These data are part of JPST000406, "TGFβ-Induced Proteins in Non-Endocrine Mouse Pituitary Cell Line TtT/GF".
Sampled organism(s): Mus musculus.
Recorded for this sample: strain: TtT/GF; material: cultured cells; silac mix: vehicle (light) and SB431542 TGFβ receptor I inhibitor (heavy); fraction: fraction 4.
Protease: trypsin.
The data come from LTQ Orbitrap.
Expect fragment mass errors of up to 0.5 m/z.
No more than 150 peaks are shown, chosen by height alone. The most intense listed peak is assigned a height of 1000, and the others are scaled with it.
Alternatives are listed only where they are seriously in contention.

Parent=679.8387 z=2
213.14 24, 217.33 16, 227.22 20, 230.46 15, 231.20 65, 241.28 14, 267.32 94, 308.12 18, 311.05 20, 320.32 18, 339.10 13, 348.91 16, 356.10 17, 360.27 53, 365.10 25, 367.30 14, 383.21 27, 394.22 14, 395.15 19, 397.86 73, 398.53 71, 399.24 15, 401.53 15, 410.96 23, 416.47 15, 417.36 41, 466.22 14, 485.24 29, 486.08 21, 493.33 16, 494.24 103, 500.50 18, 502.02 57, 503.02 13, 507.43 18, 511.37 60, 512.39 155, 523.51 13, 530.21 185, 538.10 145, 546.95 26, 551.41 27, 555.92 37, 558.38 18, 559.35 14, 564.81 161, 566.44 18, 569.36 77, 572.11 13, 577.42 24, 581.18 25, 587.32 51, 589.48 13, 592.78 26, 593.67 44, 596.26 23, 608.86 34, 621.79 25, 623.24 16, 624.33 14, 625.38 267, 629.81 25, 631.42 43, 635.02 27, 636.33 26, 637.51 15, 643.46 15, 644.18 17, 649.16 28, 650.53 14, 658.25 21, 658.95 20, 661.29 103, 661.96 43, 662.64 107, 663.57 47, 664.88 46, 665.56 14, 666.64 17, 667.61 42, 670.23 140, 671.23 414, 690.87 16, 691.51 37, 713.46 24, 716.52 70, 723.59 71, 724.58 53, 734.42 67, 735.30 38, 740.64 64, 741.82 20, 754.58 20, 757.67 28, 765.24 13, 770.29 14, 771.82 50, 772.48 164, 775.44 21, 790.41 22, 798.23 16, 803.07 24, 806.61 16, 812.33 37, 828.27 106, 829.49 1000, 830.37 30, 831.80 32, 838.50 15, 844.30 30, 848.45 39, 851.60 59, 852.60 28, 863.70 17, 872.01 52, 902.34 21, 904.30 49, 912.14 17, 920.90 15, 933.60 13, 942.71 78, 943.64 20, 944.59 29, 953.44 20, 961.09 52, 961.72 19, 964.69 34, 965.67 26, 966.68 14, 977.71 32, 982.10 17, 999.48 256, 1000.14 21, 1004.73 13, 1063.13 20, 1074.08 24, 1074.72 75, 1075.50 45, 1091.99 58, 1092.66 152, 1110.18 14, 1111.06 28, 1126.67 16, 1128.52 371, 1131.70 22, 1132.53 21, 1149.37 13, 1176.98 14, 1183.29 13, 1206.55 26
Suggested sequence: TEEGLGFNIMGGK(+6)
Conf.: 99%
Calculated mass: 1357.6643 Da | Mass error: -1.1 ppm | Explained intensity: 51% | Bonds covered: 9 of 12 | From protein: Protein lin-7 homolog C (Lin7c, O88952) | Protein's organism: Mus musculus | Measured neutral mass: 1357.663 Da
Fragment assignments: y8 829.49, prec-18^2 671.23, y11 1128.52, y6 625.38, y10 999.48, b5 530.21, y7 772.48, y11^2 564.81, b5-18 512.39, b10 1092.66, y5-17 494.24, y3 267.32, y9 942.71, b6-18 569.36, b7 734.42, b2 231.20, y5 511.37, b3 360.27, b6 587.32, b4 417.36, b8 848.45, b7 M+1 735.30, b9-17 944.59, b12 1206.55, b2-18 213.14